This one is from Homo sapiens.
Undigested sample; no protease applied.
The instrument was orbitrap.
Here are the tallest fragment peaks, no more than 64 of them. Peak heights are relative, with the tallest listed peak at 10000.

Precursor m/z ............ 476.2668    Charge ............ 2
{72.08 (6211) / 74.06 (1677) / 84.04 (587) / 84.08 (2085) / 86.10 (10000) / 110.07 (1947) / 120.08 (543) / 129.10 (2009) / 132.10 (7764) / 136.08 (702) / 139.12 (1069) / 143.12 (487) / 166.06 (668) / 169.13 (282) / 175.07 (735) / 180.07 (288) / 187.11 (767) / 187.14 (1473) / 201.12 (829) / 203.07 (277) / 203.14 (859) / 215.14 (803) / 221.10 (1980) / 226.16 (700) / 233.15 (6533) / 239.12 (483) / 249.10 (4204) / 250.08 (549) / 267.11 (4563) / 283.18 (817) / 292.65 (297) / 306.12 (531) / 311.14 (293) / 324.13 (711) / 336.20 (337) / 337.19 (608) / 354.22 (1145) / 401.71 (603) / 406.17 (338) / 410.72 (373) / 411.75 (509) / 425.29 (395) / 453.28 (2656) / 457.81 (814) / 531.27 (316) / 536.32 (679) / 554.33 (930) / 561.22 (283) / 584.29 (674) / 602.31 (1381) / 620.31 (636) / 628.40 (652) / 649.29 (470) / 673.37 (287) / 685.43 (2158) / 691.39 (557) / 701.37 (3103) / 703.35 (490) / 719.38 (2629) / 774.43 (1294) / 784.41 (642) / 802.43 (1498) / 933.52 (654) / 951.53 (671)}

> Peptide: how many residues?
9 residues long.

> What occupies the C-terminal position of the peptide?
Leucine or isoleucine, L/I.

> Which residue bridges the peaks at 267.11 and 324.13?
With a residue mass of 57.02, glycine (G) matches the gap of 57.02.

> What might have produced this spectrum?
EHGPKAVTI
Match confidence: 0.99

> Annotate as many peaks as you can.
{"132.10": "y1", "233.15": "y2", "628.40": "y6", "685.43": "y7", "411.75": "y8(2+)", "267.11": "b2", "324.13": "b3", "620.31": "b6", "719.38": "b7", "410.72": "b8(2+)", "215.14": "y2-H2O", "249.10": "b2-H2O", "306.12": "b3-H2O", "531.27": "b5-H2O", "602.31": "b6-H2O", "701.37": "b7-H2O", "802.43": "b8-H2O", "401.71": "b8-H2O(2+)", "239.12": "a2", "691.39": "a7", "951.53": "p", "201.12": "int VT", "226.16": "int PK", "283.18": "int GPK", "354.22": "int GPKA", "72.08": "imm(V)", "74.06": "imm(T)", "84.04": "imm(E-H2O)", "84.08": "imm(K-NH3)", "86.10": "imm(L/I)", "110.07": "imm(H)"}

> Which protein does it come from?
Serum response factor-binding protein 1 (SRFBP1, Q8NEF9), residues 192 to 200.

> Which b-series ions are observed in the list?
b2, b3, b6, b7 and b8.